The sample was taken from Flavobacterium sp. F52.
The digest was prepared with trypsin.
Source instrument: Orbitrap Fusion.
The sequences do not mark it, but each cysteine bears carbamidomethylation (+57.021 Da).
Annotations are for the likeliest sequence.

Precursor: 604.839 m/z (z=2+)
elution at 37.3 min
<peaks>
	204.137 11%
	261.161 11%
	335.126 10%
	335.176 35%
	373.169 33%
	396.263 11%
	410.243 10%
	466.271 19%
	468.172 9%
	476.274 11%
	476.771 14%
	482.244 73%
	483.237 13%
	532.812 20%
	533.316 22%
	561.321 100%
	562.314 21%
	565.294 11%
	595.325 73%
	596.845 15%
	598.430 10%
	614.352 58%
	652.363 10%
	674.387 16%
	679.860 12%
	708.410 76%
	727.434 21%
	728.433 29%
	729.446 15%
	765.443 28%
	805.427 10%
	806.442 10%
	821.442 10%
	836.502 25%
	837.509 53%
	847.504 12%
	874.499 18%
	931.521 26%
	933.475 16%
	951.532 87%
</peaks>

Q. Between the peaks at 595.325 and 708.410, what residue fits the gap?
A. It works out to 113.085, which fits leucine or isoleucine (L/I) (residue mass 113.084).

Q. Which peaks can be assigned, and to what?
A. 261.161 (int. LF); 335.176 (y(3)); 373.169 (b(4)); 410.243 (y(7)-NH3 2+); 466.271 (b(9) 2+); 476.274 (y(8) 2+); 482.244 (y(4)); 532.812 (y(9) 2+); 533.316 (y(9) 2+ 13C); 561.321 (y(10) 2+); 595.325 (y(5)); 614.352 (b(6)); 708.410 (y(6)); 727.434 (b(7)); 836.502 (y(7)); 874.499 (b(8)); 931.521 (b(9)); 951.532 (y(8))

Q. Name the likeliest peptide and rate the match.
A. {"SGIDKLLFGMK": "99%"}

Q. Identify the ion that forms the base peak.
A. At m/z 561.321 the ion is y(10) 2+, which denotes the last 10 residues (GIDKLLFGMK), charge 2+.

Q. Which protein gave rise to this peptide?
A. Uncharacterized protein (NU08_3709, A0A444VVL9, Flavobacterium anhuiense), residues 32 to 42; it is shared, with other genes numbering 1.

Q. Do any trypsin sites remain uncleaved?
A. 1 found, after K5.

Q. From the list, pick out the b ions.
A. b4, b6, b7, b8 and b9.